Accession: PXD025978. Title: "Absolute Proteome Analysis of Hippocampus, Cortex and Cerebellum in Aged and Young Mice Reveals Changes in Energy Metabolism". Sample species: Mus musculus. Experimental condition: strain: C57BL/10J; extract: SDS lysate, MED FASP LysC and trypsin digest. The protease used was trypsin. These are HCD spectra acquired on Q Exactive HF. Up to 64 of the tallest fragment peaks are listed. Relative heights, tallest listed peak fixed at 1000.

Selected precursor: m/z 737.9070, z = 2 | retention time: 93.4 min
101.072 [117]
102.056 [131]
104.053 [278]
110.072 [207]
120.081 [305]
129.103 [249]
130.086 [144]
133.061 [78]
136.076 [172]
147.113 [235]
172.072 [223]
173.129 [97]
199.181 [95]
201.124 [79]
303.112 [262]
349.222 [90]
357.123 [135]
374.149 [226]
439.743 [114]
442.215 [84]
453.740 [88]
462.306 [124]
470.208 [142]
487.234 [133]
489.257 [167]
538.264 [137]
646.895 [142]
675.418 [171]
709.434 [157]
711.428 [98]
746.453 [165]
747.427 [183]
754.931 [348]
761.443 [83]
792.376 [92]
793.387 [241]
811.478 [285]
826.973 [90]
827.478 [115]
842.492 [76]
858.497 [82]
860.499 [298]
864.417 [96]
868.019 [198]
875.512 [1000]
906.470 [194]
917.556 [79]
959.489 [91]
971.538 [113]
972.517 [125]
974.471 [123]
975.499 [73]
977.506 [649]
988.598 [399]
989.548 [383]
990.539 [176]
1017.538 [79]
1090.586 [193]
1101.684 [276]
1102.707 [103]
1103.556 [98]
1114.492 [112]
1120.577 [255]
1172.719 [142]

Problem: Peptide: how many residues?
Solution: Length: 13 residues.

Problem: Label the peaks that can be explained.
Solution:
* 101.07 = immonium Q
* 104.05 = immonium M
* 120.08 = immonium F
* 129.10 = y1-H2O
* 130.09 = y1-NH3
* 147.11 = y1
* 172.07 = b2
* 303.11 = b3
* 357.12 = b4-NH3
* 374.15 = b4
* 470.21 = b5-NH3
* 487.23 = b5
* 875.51 = y7
* 988.60 = y8
* 1101.68 = y9
* 1172.72 = y10

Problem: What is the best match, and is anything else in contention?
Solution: GNMALLPLRSQFK (90%)

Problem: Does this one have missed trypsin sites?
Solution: n = 1; after R9.

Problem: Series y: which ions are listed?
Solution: y1, y7, y8, y9 and y10.

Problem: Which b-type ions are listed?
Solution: b2, b3, b4 and b5.